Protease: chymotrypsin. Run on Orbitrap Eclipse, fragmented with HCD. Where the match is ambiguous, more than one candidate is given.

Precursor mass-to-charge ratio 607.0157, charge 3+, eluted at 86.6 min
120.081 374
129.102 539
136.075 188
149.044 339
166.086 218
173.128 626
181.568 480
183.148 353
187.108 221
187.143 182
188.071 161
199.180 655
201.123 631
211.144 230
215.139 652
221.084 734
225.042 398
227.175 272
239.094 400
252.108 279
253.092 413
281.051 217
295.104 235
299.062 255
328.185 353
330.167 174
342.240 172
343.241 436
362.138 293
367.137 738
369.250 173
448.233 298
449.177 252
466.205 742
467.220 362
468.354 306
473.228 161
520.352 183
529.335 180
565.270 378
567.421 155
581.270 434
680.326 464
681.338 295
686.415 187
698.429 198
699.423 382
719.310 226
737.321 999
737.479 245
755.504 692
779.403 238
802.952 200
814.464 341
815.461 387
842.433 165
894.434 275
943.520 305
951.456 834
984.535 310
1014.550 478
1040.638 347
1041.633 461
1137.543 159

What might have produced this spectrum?
IIKLVTSIGDVVNHDPV (0.99)

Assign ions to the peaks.
951.456 → y9
466.205 → int. VNHD
367.137 → int. NHD
755.504 → b7
199.180 → a2
215.139 → y2
680.326 → y6
581.270 → y5
467.220 → y4
1040.638 → b10
468.354 → b4
894.434 → y8
227.175 → b2
737.479 → b7-H2O
779.403 → y7
802.952 → b15^2
330.167 → y3
369.250 → b7-H2O^2
567.421 → b5

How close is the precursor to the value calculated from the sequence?
A theoretical m/z of 607.0156 puts the error at +0.1 ppm.

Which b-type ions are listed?
b2, b4, b5, b7, b10 and b15.

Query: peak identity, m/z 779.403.
Ion: y7. m/z: 779.403. Corresponds to the last 7 residues (VVNHDPV), charge 1+.